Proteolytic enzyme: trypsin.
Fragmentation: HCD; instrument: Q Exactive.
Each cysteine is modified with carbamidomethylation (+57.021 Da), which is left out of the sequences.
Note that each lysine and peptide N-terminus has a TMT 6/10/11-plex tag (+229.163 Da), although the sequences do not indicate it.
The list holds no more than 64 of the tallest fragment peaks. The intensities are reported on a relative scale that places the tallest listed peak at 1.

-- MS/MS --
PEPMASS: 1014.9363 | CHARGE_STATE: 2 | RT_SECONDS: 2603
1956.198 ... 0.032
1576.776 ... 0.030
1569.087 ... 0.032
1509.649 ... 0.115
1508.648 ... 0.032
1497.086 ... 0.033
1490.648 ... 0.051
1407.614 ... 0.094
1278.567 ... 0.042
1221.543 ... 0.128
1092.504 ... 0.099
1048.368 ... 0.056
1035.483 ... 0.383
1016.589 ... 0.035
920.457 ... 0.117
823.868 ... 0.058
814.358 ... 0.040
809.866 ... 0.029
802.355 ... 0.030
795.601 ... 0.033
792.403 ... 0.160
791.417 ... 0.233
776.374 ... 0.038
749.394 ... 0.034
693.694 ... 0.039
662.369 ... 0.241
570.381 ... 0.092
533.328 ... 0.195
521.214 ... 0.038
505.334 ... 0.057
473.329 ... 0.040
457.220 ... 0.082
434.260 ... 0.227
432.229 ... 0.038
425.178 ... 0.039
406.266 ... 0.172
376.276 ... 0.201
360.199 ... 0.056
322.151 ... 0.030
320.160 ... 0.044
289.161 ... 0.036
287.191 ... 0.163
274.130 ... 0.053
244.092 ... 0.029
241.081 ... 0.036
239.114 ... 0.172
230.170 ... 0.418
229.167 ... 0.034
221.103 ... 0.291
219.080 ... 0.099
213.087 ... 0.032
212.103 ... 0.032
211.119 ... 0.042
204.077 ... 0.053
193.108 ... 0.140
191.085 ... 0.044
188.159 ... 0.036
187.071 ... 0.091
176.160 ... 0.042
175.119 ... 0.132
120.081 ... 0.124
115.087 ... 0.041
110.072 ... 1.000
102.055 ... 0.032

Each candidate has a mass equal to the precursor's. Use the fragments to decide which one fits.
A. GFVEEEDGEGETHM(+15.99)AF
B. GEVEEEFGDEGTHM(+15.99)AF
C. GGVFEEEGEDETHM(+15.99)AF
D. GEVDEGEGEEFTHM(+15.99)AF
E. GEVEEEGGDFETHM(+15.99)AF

A; GFVEEEDGEGETHM(+15.99)AF.

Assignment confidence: strong, 95%
Fragment assignments:
y(4) 521.214
b(1) 287.191
b(2) 434.260
b(3) 533.328
b(4) 662.369
b(5) 791.417
b(6) 920.457
b(7) 1035.483
b(8) 1092.504
b(9) 1221.543
b(10) 1278.567
b(11) 1407.614
b(12) 1508.648
y(3)-CH4SO 320.160
y(4)-CH4SO 457.220
b(12)-H2O 1490.648
b(13)-H2O++ 814.358
a(2) 406.266
a(3) 505.334
internal GE 187.071
internal M(+15.99)A-CO 191.085
internal TH-CO 211.119
internal M(+15.99)A 219.080
internal TH-H2O 221.103
internal TH 239.114
internal GEG 244.092
internal GETH 425.178
E immonium 102.055
H immonium 110.072
F immonium 120.081
tag ion 230.170